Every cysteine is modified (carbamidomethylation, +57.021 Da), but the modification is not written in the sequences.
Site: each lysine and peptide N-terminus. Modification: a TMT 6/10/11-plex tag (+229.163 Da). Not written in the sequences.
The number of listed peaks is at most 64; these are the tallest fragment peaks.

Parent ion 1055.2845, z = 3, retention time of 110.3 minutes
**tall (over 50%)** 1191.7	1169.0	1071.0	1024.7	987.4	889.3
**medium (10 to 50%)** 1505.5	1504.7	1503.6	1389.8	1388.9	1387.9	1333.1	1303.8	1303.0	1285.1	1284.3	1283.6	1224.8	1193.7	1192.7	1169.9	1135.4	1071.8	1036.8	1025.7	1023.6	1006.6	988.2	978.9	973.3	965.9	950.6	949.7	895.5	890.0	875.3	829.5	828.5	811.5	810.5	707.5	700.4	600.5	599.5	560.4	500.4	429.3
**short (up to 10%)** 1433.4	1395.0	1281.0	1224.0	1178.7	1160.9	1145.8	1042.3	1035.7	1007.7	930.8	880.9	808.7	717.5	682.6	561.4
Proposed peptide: AQAVTQPVPLANKPVPAQSTFPSK, very strong
Chemical formula: C136[13C]12H242N33[15N]3O39
Calculated monoisotopic mass: 3162.8374 Da
Precursor error: -1.8 ppm
Cleavages seen: 16 of 23
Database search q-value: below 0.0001
Source protein: YLP motif-containing protein 1 (YLPM1, P49750)
Organism: Homo sapiens
Measured neutral mass: 3162.832 Da
Order not fixed by the main ion series: A1-Q2, P7-V8, P9-L10, A11-K13, P14-V15, P22-S23
Annotated peaks: b2 (429.3), b3 (500.4), y3 (560.4), y3 isotope (561.4), b4 (599.5), b4 isotope (600.5), b5-18 (682.6), b5 (700.4), y4 (707.5), y5 (808.7), b6-18 (810.5), b6 (828.5), b6 isotope (829.5), b13^2+ (889.3), y6 (895.5), y14^2+ (965.9), b15^2+ (987.4), b8-18 or y7-17 (1006.6), y7 (1023.6), b8 (1024.7), b8 isotope (1025.7), b16^2+ (1035.7), y16^2+ (1071.0), b18^2+ (1135.4), y18^2+ (1169.0), b19^2+ (1178.7), y9 (1191.7), y9 isotope (1192.7), y19-18^2+ (1224.0), y20^2+ (1283.6), b21^2+ (1303.0), y21^2+ (1333.1), y11 (1387.9), y11 isotope (1388.9), b23^2+ (1395.0)

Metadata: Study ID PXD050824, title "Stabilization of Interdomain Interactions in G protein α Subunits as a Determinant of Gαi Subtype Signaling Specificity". Sample: Homo sapiens. Digestion: trypsin. Spectra were recorded on Orbitrap Fusion using CID fragmentation. Fragments were measured at unit resolution, so match them within 0.5 m/z.